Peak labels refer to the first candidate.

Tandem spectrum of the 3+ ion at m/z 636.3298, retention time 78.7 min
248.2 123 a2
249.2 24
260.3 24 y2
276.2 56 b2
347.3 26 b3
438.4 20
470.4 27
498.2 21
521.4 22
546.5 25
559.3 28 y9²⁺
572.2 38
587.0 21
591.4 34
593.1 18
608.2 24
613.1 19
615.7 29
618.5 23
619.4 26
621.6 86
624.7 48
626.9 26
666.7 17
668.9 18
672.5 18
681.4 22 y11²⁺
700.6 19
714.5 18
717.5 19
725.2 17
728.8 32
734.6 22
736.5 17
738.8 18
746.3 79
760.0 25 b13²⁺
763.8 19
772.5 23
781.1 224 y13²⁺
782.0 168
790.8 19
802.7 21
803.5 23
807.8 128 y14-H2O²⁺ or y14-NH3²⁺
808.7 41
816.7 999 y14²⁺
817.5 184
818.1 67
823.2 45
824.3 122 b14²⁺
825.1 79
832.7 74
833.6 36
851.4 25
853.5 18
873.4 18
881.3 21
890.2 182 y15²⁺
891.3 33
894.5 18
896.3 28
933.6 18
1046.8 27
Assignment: (+57.02)-AFAAQEDLEKTKEELK
Confidence: 0.80
Neutral mass: 1905.968 Da

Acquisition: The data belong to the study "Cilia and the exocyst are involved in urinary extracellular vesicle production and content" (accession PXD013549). Material from Canis lupus familiaris was analysed. Experimental condition: strain: MDCK; material: extracellular vesicles from conditioned medium; medium: MEM with 5% exosome-depleted FBS; extract: ultracentrifugation pellet, tryptic digest. The peptides result from digestion with trypsin. Source instrument: LTQ Orbitrap Elite. The fragment scans are low resolution (about ±0.5 m/z).